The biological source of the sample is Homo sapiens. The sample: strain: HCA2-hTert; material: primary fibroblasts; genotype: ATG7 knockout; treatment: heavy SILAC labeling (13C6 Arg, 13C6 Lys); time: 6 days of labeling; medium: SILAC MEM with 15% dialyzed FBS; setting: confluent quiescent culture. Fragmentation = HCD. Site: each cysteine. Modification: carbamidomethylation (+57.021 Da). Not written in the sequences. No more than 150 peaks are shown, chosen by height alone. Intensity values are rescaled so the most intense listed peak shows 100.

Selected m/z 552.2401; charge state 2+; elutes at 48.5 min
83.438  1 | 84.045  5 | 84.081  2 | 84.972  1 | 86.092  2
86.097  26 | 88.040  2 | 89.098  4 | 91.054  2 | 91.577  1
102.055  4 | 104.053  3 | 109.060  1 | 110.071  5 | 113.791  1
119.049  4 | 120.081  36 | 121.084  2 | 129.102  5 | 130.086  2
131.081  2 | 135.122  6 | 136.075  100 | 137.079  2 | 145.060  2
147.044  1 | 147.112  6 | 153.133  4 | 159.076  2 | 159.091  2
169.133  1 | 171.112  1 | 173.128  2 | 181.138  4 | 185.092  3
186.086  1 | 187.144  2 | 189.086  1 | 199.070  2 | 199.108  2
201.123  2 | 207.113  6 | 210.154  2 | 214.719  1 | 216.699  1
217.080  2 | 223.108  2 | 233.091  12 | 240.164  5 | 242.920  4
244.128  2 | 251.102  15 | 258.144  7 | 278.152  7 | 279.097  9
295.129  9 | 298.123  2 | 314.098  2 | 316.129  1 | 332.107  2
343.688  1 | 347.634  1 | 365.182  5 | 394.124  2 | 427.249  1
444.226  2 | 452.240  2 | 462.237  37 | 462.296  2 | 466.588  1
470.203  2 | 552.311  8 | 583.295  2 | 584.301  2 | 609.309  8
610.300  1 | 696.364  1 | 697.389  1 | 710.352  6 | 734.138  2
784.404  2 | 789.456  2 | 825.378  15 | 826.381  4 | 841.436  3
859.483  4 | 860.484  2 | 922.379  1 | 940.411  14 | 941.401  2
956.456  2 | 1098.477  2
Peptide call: YDDTFPSMK
How sure: 0.99
Mods: none
Chemical formula: C49H70N10O17S
Calculated mass: 1102.4641 Da
Mass error: +1.4 ppm
Matched intensity: 61%
Cleavages seen: 8 of 8
Source protein: Coatomer subunit zeta-2 (COPZ2, Q9P299)
Organism: Homo sapiens
Stretches of unproven order: none
Assignments: 136.075 (immonium Y), 462.237 (y4), 120.081 (immonium F), 251.102 (a2), 825.378 (y7), 940.411 (y8), 279.097 (b2), 609.309 (y5), 278.152 (y2), 147.112 (y1), 710.352 (y6), 129.102 (y1-H2O), 365.182 (y3), 826.381 (y7 13C), 185.092 (PS internal), 104.053 (immonium M), 444.226 (y4-H2O), 298.123 (PSM-H2O internal), 84.081 (immonium K-NH3), 137.079 (immonium Y 13C), 217.080 (DT internal), 314.098 (DDT-H2O internal), 121.084 (immonium F 13C), 332.107 (DDT internal), 88.040 (immonium D), 199.070 (DT-H2O internal), 394.124 (b3), 223.108 (y4-NH3²⁺), 130.086 (y1-NH3), 189.086 (DT-CO internal), 316.129 (PSM internal)